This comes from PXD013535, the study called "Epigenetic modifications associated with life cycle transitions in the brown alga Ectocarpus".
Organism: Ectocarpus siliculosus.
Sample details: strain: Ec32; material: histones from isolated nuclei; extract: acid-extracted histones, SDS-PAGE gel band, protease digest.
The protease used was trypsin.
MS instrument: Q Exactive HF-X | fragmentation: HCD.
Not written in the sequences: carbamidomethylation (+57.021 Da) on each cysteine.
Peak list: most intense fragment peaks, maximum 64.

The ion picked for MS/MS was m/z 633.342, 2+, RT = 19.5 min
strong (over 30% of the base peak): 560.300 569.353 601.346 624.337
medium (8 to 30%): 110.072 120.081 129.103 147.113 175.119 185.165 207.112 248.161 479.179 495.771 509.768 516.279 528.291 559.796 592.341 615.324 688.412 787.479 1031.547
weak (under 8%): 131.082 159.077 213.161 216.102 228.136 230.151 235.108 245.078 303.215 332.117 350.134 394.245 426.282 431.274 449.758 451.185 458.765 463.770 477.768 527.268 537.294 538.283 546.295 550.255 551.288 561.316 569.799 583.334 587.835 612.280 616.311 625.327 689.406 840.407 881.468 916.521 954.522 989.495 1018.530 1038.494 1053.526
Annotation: 147.11: y1 +K | 248.16: y2 +T | 840.41: y8 | 1053.53: y10 +GR | 527.27: y10++ | 213.16: b2 +LV | 426.28: b4 +GR | 881.47: b9 | 1018.53: b10 +H | 509.77: b10++ | 560.30: b11++ +T | 129.10: y1-H2O | 230.15: y2-H2O | 954.52: b10-CH4SO | 551.29: b11-H2O++ | 185.17: a2 | 601.35: precursor-CH4SO++ | 624.34: precursor-H2O++ | 110.07: H immonium
Top hit: LVGRPM(ox)GPGHTK (prob. 90%)
Formula: C54H92N18O15S
Explained intensity: 43%
Cleavages seen: 5 of 11
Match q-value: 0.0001
Organism: Ectocarpus siliculosus
Residues the ladder does not order: L1-V2, G3-R4, P5-G9
Likely co-fragmented peptide: FSDEVKEQKR (2+), giving 175.12: y1 | 235.11: b2 | 303.22: y2 | 350.13: b3 | 431.27: y3 | 479.18: b4 | 688.41: y5 | 787.48: y6 | 916.52: y7 | 1031.55: y8